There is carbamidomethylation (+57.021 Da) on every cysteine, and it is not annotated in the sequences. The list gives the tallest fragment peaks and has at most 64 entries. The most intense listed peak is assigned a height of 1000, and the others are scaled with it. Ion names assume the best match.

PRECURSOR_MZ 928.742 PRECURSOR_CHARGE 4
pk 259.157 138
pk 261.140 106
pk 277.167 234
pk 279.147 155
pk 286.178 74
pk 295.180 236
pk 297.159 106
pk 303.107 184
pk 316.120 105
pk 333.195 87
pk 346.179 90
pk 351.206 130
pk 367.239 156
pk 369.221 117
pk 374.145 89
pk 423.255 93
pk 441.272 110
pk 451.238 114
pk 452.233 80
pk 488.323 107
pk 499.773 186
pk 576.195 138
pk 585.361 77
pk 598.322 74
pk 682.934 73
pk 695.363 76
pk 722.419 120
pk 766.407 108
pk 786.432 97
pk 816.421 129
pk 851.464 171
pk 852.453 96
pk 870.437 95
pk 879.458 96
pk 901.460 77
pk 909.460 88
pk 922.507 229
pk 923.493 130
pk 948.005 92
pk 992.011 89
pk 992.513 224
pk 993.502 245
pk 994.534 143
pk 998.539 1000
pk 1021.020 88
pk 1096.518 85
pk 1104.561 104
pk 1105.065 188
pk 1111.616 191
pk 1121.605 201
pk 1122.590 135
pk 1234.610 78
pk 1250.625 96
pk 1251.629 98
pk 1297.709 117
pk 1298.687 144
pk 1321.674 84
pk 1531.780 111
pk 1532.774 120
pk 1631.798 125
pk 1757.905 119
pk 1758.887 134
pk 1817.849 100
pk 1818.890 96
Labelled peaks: {"y7": 786.432, "y8 +D": 901.460, "y8++": 451.238, "y9 +P": 998.539, "y9++": 499.773, "y10 +L": 1111.616, "y11 +W": 1297.709, "y17++": 948.005, "y26+++": 992.513, "b3 +TPF": 346.179, "b14": 1631.798, "b14++": 816.421, "b15++ +W": 909.460, "internal LTA": 286.178, "internal PSLTAQ": 598.322}
Ranking:
* TPFLYDLVMTHALEWPSLTAQWLPDVTRPEGK [0.90]
Modified residues: none
Molecular formula: C173H259N41O48S
Monoisotopic mass: 3710.8807 Da
Bond coverage: 9 of 31
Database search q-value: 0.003
Organism: Homo sapiens
Precursor neutral mass: 3710.939 Da
Order taken from the database: T1-F3, L4-D6, L7-E14, P16-Q21, V26-K32

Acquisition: The sample was sourced from Homo sapiens. Recorded for this sample: strain: HK-2; material: cells. The protease here was trypsin. Instrument used: Q Exactive. Fragmentation used: HCD.